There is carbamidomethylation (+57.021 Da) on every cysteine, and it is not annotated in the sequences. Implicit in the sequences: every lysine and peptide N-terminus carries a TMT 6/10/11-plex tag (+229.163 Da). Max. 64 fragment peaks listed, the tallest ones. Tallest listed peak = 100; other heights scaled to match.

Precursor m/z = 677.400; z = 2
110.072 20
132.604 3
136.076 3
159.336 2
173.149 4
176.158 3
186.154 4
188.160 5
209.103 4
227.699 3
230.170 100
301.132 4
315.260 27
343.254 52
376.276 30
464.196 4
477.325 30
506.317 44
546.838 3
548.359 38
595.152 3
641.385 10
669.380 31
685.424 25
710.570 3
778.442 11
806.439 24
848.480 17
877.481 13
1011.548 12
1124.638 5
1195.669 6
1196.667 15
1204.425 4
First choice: LYYHATK, probability 99%
Mods: only the fixed ones
Bond coverage: 6 of 6
Protein: Serine/threonine-protein kinase TBK1 (TBK1, Q9UHD2)
Fragment annotation:
230.170 whole tag
343.254 b1
506.317 b2
548.359 y3
669.380 b3
477.325 y2
376.276 y1
315.260 a1
685.424 y4
806.439 b4
110.072 imm(H)
848.480 y5
877.481 b5
1011.548 y6
778.442 a4
641.385 a3
464.196 YYH internal
301.132 YH internal
209.103 HA internal
136.076 imm(Y)

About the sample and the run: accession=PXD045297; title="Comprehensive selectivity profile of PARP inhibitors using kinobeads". organism=Homo sapiens. Digested with trypsin.